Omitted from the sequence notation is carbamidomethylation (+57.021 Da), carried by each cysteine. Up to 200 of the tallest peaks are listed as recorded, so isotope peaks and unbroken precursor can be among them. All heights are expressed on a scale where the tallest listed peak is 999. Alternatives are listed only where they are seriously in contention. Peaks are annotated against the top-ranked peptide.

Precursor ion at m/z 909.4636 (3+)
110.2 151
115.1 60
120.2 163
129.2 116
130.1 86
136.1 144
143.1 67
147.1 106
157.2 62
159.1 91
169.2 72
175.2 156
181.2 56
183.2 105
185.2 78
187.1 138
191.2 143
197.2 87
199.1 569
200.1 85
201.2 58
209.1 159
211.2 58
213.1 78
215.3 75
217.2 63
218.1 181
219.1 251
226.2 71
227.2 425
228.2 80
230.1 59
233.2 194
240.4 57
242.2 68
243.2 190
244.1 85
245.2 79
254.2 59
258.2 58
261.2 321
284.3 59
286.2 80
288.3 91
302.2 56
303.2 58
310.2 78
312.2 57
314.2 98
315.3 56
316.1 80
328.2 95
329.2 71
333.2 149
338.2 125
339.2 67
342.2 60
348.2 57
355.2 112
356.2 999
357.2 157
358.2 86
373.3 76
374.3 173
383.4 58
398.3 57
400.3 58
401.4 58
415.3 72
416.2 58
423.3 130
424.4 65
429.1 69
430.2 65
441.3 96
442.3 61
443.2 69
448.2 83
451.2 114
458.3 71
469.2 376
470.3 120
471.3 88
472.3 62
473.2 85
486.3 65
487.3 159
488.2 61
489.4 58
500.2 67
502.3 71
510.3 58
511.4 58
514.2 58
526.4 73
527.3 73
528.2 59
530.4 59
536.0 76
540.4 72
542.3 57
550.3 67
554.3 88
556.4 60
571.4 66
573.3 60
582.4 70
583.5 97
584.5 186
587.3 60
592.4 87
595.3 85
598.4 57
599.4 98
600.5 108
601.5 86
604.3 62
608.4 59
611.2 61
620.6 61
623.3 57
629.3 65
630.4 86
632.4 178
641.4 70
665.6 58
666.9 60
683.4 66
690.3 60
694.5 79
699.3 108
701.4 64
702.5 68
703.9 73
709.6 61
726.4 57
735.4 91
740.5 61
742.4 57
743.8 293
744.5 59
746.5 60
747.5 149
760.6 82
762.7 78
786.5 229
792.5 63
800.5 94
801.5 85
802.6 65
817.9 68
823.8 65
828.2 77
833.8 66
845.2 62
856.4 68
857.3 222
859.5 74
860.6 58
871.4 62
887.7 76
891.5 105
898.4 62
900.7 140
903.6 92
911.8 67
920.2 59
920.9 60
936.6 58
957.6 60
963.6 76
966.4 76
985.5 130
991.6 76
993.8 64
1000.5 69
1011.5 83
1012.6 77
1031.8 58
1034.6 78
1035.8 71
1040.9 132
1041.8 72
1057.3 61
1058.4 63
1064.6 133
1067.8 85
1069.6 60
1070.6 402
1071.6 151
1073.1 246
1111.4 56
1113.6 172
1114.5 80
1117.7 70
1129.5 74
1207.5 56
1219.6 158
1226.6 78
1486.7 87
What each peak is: 147.1 [y1+] | 218.1 [y2+] | 333.2 [y3+] | 448.2 [y4+] | 632.4 [y6+] | 747.5 [y7+] | 374.3 [y7++] | 487.3 [y9++] | 1070.6 [y10+] | 1073.1 [y20++] | 227.2 [b2+] | 356.2 [b3+] | 469.2 [b4+] | 582.4 [b5+] | 740.5 [b7+] | 760.6 [b14++] | 129.2 [y1-H2O+] | 209.1 [b2-H2O+] | 338.2 [b3-H2O+] | 451.2 [b4-H2O+] | 199.1 [a2+] | 328.2 [a3+] | 441.3 [y12+++ or a4+] | 903.6 [parent-H2O+++] | 110.2 [Imm-H] | 136.1 [Imm-Y] | 357.2 [b3+ iso1] | 470.3 [b4+ iso1] | 1071.6 [y10+ iso1]
Best match: (+42.01)-AIELLGTM(+15.99)QGGYNIHPLIDALDDAK
Confidence in the match: 0.85
Modifications: acetylation on the N-terminus and oxidation on M8
Chemical formula: C120H192N30O40S
Calculated mass: 2725.3633 Da
Share of listed intensity explained: 30%
Cleavages seen: 14 of 24
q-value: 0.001
Neutral mass: 2725.369 Da
Stretches of unproven order: A1-I2, G6-T7, M8-I14, A20-L21

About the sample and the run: The sample: organism: Salmonella enterica serovar Typhimurium; material: cells; medium: M9CA medium with glucose. Proteins were digested with trypsin. Acquisition instrument: Orbitrap Fusion Lumos. Fragments were measured at unit resolution, so match them within 0.5 m/z.